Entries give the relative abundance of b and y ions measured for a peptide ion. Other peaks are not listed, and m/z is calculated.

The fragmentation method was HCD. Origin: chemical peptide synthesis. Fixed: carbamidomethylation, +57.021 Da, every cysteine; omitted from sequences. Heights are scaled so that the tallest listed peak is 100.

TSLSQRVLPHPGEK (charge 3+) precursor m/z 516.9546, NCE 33
```text
- 147.113/18 y1
- 189.087/25 b2
- 276.155/9 y2
- 332.674/7 y6 2+
- 333.177/9 y3
- 337.185/7 b6 2+
- 386.719/2 b7 2+
- 430.230/100 y4
- 491.788/1 b9 2+
- 517.262/39 b5
- 560.317/5 b10 2+
- 567.289/4 y5
- 580.830/7 y10 2+
- 624.346/59 y11 2+
- 637.354/2 b12 2+
- 664.341/30 y6
- 680.888/86 y12 2+
- 701.875/4 b13 2+
- 724.404/65 y13 2+
- 772.431/8 b7
- 777.425/2 y7
- 876.494/1 y8
- 885.515/7 b8
- 1119.627/2 b10
```

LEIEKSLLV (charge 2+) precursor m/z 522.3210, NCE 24
```text
- 118.086/25 y1
- 231.170/16 y2
- 243.134/96 b2
- 356.218/8 b3
- 401.258/11 y7 2+
- 407.239/4 b7 2+
- 463.781/14 b8 2+
- 465.779/1 y8 2+
- 485.261/6 b4
- 559.381/9 y5
- 613.356/2 b5
- 688.424/27 y6
- 700.388/3 b6
- 801.508/100 y7
- 813.472/30 b7
- 926.556/34 b8
- 930.551/15 y8
```

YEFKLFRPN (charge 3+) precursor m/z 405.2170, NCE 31
```text
- 230.114/17 y2
- 293.113/10 b2
- 386.215/13 y3
- 387.735/21 y6 2+
- 461.269/7 y7 2+
- 525.790/3 y8 2+
- 533.283/79 y4
- 646.367/100 y5
- 774.462/22 y6
```

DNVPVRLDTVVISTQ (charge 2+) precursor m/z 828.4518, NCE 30
```text
- 147.076/100 y1
- 230.077/32 b2
- 248.124/72 y2
- 329.146/12 b3
- 335.156/34 y3
- 448.240/17 y4
- 505.767/11 b9 2+
- 547.309/7 y5
- 555.301/14 b10 2+
- 604.835/9 b11 2+
- 646.377/1 y6
- 661.377/1 b12 2+
- 664.383/2 y12 2+
- 681.368/2 b6
- 704.893/2 b13 2+
- 794.452/3 b7
- 909.479/11 b8
- 1010.527/18 b9
- 1109.595/57 b10
- 1131.637/1 y10
- 1208.663/79 b11
- 1321.747/62 b12
- 1327.758/10 y12
- 1408.779/19 b13
- 1509.827/6 b14
```

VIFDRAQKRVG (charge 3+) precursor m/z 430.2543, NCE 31
```text
- 213.160/2 b2
- 407.754/14 y7 2+
- 465.267/5 y8 2+
- 538.802/100 y9 2+
- 595.344/38 y10 2+
- 658.399/3 y6
```

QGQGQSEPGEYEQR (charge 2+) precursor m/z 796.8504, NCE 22
```text
- 175.119/3 y1
- 186.087/1 b2
- 303.178/6 y2
- 314.146/6 b3
- 371.167/6 b4
- 432.220/7 y3
- 499.226/5 b5
- 586.258/2 b6
- 595.283/12 y4
- 611.770/1 y10 2+
- 640.281/2 y11 2+
- 704.310/7 y12 2+
- 715.301/19 b7
- 724.326/2 y5
- 732.821/3 y13 2+
- 781.348/3 y6
- 878.400/100 y7
- 998.417/3 b10
- 1007.443/11 y8
- 1094.475/18 y9
- 1222.533/2 y10
- 1279.555/7 y11
- 1290.523/1 b12
- 1418.582/1 b13
```

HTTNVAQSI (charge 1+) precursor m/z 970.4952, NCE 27
```text
- 239.114/24 b2
- 340.162/4 b3
- 347.193/8 y3
- 418.230/5 y4
- 454.204/23 b4
- 553.273/100 b5
- 624.310/68 b6
- 631.341/4 y6
- 732.389/8 y7
- 752.369/73 b7
- 839.401/43 b8
```

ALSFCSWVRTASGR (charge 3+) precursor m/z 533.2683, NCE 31
```text
- 185.128/9 b2
- 272.160/2 b3
- 466.757/2 y8 2+
- 510.273/8 y9 2+
- 590.288/22 y10 2+
- 663.822/19 y11 2+
- 707.338/100 y12 2+
- 763.880/3 y13 2+
```

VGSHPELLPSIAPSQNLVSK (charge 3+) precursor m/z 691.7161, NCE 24
```text
- 234.145/4 y2
- 333.213/2 y3
- 417.229/2 b8 2+
- 436.745/60 y8 2+
- 465.756/4 b9 2+
- 472.264/21 y9 2+
- 509.272/12 b10 2+
- 560.340/1 y5
- 565.814/8 b11 2+
- 601.332/14 b12 2+
- 620.848/15 y12 2+
- 688.399/2 y6
- 720.367/4 b7
- 775.431/6 y7
- 833.452/33 b8
- 870.968/2 b17 2+
- 872.484/100 y8
- 943.521/18 y9
- 1017.536/19 b10
- 1056.605/2 y10
- 1130.620/9 b11
- 1143.637/2 y11
- 1201.658/17 b12
- 1240.690/1 y12
```

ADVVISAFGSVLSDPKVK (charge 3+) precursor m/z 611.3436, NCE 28
```text
- 147.113/6 y1
- 187.071/18 b2
- 246.181/4 y2
- 286.140/78 b3
- 385.208/31 b4
- 393.740/2 y7 2+
- 471.329/55 y4
- 486.790/3 y9 2+
- 498.292/6 b5
- 515.301/7 y10 2+
- 585.324/1 b6
- 586.356/8 y5
- 588.835/26 y11 2+
- 624.353/19 y12 2+
- 667.869/70 y13 2+
- 673.388/29 y6
- 724.411/100 y14 2+
- 773.946/52 y15 2+
- 786.472/38 y7
- 823.480/15 y16 2+
- 880.993/5 y17 2+
- 885.540/14 y8
- 972.572/12 y9
- 1029.594/33 y10
- 1176.662/13 y11
- 1247.699/5 y12
- 1334.731/8 y13
```

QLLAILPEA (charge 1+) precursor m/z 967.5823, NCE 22
```text
- 242.150/2 b2
- 316.150/13 y3
- 355.234/5 b3
- 426.271/16 b4
- 429.234/15 y4
- 539.355/55 b5
- 542.318/3 y5
- 613.356/2 y6
- 652.439/100 b6
- 726.440/2 y7
- 749.492/2 b7
- 878.535/4 b8
```

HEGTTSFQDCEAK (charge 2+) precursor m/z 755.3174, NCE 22
```text
- 147.113/9 y1
- 218.150/25 y2
- 267.109/100 b2
- 324.130/5 b3
- 347.193/4 y3
- 425.178/14 b4
- 507.223/30 y4
- 526.226/9 b5
- 613.258/6 b6
- 622.250/7 y5
- 682.265/2 b12 2+
- 686.788/25 y12 2+
- 750.309/9 y6
- 760.326/5 b7
- 888.385/6 b8
- 897.377/9 y7
- 984.409/11 y8
- 1003.412/23 b9
- 1085.457/16 y9
- 1163.442/4 b10
- 1186.505/5 y10
- 1243.526/78 y11
- 1292.485/18 b11
- 1363.522/11 b12
- 1372.568/19 y12
```